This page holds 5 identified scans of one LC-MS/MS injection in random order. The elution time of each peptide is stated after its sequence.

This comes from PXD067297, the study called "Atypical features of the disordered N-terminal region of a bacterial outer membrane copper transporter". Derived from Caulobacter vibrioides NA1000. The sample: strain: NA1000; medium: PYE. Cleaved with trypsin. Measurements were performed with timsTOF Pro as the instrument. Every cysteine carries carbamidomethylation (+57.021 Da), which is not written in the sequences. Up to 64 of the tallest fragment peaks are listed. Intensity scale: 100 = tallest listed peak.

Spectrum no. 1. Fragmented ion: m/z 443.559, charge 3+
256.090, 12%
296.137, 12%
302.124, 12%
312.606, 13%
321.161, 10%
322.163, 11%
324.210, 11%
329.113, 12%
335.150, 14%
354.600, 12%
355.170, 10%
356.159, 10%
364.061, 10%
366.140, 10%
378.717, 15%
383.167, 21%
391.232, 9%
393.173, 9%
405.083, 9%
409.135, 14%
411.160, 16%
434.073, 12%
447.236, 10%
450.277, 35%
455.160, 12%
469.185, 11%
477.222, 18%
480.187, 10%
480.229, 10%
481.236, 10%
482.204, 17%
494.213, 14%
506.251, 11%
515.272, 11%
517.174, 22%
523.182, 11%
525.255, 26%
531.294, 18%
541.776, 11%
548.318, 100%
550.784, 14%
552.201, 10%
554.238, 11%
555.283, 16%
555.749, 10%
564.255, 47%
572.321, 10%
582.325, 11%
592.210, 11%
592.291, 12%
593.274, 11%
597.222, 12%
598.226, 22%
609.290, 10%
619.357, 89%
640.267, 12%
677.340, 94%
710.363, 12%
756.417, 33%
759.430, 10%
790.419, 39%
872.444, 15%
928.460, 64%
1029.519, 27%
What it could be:
1) LDATGDHAPLYR: 99%
Ion assignments: y4 = 548.318; y5 = 619.357; y8 = 928.460; y6 = 756.417; y9 = 1029.519; y4-NH3 = 531.294; int TGDH = 411.160; y6²⁺ = 378.717; y10²⁺ = 550.784; y9-H2O²⁺ = 506.251; y10-H2O²⁺ = 541.776; y2-NH3 = 321.161
RT (min): 21.0

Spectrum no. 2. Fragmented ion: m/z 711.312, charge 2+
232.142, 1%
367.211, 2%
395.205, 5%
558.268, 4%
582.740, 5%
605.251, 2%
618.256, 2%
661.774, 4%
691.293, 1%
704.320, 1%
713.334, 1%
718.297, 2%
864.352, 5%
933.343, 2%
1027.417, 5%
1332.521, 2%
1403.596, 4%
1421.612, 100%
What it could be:
1) VSAHYCVEEDGR: 99%
Ion assignments: prec = 1421.612; y7 = 864.352; y8 = 1027.417; b4 = 395.205; y9²⁺ = 582.740; y11²⁺ = 661.774; b5 = 558.268; a4 = 367.211; b6 = 718.297; y10²⁺ = 618.256; y5 = 605.251; y2 = 232.142; y6 = 704.320
RT (min): 14.7

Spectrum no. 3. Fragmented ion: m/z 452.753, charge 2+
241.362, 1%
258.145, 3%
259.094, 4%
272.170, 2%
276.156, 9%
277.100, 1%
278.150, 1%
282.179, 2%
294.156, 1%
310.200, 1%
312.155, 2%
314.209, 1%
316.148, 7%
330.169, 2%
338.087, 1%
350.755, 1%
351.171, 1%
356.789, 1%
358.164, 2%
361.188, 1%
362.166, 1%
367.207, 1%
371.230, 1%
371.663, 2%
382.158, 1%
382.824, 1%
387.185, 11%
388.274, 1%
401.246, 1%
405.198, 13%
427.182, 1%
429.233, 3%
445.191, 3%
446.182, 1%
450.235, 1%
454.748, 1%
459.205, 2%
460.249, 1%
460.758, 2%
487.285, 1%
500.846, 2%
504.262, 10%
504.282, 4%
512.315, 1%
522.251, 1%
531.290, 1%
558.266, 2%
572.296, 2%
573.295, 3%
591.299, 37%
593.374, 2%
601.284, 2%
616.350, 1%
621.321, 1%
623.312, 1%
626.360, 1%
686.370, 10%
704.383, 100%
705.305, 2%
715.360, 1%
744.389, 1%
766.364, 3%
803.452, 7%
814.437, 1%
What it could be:
1) TVLSVEEK: 99%
Ion assignments: y6 = 704.383; y5 = 591.299; y3 = 405.198; y3-H2O = 387.185; y6-H2O = 686.370; y4 = 504.262; y2 = 276.156; y7 = 803.452; int SVE = 316.148; int EE = 259.094; int LSVE = 429.233; int SVEE = 445.191; y2-H2O = 258.145; b3 = 314.209
RT (min): 20.1

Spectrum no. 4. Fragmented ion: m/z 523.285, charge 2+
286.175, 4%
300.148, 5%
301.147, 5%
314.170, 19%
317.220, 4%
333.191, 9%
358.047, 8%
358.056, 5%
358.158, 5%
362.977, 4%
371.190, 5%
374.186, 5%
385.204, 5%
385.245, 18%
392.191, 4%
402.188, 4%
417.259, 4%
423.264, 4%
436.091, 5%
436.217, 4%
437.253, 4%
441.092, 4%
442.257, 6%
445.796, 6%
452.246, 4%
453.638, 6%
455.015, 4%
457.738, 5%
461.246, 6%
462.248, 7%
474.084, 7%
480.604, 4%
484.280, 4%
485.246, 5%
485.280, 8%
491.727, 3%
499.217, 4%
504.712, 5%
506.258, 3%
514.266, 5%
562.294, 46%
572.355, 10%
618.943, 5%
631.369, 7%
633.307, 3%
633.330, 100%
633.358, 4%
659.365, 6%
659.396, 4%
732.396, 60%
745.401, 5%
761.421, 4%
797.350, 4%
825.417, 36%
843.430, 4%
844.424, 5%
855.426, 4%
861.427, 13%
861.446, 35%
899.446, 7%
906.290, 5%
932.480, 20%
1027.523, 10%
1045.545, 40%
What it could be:
1) LAEVATQTGR: 99%
Ion assignments: y6 = 633.330; y7 = 732.396; y5 = 562.294; y8 = 861.446; y9 = 932.480; b3 = 314.170; y3 = 333.191; y4 = 461.246; y9-H2O²⁺ = 457.738; y8-NH3 = 844.424; int AEVA = 371.190; a3 = 286.175; b5 = 484.280; y8-H2O = 843.430
RT (min): 14.9

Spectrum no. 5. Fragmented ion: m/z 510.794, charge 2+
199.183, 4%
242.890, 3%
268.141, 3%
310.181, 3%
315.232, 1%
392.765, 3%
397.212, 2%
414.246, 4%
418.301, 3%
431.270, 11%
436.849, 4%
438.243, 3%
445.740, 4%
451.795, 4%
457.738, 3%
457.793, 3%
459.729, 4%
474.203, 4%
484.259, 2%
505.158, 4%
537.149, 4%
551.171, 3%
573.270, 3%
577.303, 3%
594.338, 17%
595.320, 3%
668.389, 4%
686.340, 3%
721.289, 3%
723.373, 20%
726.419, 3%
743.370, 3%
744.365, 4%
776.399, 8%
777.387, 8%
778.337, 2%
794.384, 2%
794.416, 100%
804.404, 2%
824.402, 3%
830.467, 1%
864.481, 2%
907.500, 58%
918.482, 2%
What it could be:
1) IIAEYQKR: 99%
Ion assignments: y6 = 794.416; y7 = 907.500; y5 = 723.373; y4 = 594.338; y3 = 431.270; y6-NH3 = 777.387; y6-H2O = 776.399; y7-NH3²⁺ = 445.740; y3-NH3 = 414.246; a2 = 199.183; y4-NH3 = 577.303
RT (min): 13.0